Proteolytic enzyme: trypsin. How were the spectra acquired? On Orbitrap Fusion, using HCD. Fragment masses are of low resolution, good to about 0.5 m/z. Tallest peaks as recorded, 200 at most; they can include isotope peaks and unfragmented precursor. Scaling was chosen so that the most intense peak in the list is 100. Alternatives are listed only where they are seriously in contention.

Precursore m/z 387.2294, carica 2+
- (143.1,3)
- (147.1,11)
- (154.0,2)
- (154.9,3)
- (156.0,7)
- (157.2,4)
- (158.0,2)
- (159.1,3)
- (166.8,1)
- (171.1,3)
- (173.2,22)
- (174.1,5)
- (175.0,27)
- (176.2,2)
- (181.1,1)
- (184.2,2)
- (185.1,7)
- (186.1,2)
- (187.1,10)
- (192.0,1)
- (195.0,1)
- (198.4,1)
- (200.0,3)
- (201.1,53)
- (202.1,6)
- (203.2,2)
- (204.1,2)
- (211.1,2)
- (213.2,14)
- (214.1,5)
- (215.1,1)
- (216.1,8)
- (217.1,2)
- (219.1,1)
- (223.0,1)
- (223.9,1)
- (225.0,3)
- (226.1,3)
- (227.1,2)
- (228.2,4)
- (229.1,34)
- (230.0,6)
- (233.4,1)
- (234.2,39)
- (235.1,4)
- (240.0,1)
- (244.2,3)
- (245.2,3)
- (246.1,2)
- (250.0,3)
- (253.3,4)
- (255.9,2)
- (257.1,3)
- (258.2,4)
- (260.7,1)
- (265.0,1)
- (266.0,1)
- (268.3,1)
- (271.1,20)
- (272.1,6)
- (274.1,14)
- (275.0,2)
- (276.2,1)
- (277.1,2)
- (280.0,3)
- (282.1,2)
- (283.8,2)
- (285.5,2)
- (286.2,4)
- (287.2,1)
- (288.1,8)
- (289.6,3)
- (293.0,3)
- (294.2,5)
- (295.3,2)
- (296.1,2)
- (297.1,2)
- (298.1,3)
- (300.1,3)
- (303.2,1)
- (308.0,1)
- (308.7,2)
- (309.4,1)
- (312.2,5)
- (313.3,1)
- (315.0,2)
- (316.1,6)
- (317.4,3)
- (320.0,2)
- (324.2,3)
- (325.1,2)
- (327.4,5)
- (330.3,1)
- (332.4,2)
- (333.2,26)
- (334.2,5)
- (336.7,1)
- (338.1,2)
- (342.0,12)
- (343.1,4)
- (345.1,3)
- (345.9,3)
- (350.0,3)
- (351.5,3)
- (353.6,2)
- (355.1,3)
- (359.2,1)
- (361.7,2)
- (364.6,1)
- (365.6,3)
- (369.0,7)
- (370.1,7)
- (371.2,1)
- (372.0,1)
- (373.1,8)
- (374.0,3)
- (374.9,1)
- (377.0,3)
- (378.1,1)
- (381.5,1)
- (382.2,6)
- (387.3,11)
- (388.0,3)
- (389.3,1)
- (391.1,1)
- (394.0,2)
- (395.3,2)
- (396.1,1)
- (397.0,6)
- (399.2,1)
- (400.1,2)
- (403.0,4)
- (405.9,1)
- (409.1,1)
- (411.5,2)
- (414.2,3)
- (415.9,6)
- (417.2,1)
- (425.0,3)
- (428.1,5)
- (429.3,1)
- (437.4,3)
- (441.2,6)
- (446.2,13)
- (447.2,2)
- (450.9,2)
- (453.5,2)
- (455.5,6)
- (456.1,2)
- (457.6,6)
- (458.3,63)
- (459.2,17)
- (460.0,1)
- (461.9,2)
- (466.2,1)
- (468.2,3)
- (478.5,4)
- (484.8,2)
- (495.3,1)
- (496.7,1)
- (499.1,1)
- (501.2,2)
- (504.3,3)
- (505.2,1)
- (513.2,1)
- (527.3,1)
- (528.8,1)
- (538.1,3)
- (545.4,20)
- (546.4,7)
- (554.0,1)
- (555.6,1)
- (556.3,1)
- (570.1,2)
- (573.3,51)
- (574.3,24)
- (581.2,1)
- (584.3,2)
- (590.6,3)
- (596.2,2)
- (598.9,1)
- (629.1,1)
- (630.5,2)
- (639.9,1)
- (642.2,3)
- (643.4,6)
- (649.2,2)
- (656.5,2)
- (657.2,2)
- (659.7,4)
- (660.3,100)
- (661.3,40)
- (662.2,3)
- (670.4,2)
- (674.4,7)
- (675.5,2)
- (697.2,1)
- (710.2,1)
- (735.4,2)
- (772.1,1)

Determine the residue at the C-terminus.
R (arginine).

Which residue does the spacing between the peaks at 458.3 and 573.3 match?
Peak-to-peak difference 115.0; matches aspartate (D), residue mass 115.0.

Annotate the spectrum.
y(1)+ 175.0; y(4)+ 458.3; y(5)+ 573.3; y(6)+ 660.3; b(2)+ 201.1; b(3)+ 316.1; y(2)-NH3+ 271.1; b(3)-H2O+ 298.1; a(2)+ 173.2; y(4)+ 13C 459.2; y(5)+ 13C 574.3; y(6)+ 13C 661.3

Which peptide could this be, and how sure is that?
ISDAVIR (0.95)